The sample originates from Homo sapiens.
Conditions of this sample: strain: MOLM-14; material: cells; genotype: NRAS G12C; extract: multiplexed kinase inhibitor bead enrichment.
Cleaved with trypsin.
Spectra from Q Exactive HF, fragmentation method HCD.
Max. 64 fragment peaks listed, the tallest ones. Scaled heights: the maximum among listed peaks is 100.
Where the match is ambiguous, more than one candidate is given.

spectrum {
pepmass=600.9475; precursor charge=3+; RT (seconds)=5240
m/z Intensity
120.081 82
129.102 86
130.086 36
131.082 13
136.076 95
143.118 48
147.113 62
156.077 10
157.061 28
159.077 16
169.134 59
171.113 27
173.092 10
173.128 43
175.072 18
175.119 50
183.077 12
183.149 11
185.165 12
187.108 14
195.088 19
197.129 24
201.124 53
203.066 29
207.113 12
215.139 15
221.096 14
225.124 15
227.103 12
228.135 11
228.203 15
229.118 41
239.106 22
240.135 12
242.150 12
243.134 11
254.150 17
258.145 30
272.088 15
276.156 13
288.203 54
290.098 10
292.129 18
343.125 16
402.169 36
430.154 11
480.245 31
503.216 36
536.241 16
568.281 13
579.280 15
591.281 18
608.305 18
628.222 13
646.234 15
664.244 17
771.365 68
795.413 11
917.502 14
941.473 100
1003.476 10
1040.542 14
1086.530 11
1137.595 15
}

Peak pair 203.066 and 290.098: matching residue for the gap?
A residue mass of 87.032, that of serine (S), matches the observed gap of 87.032.

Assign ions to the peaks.
120.08 immonium F, 129.10 y1-H2O, 130.09 y1-NH3, 131.08 SA-CO internal, 136.08 immonium Y, 143.12 GI-CO internal, 147.11 y1, 159.08 SA internal, 169.13 PV-CO internal, 171.11 GI internal, 175.07 a2, 197.13 PV internal, 203.07 b2, 227.10 EP internal, 254.15 PVG internal, 258.15 y2-H2O, 272.09 b3-H2O, 276.16 y2, 290.10 b3, 292.13 YQ internal, 343.13 b4-H2O, 430.15 b5-H2O, 480.25 y4, 591.28 y5-NH3, 608.31 y5, 646.23 b7-H2O, 664.24 b7, 771.37 y6, 941.47 y8, 1040.54 y9, 1137.60 y10

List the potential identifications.
SDSASSEPVGIYQGFEK
Confidence: very high
Close rivals: none close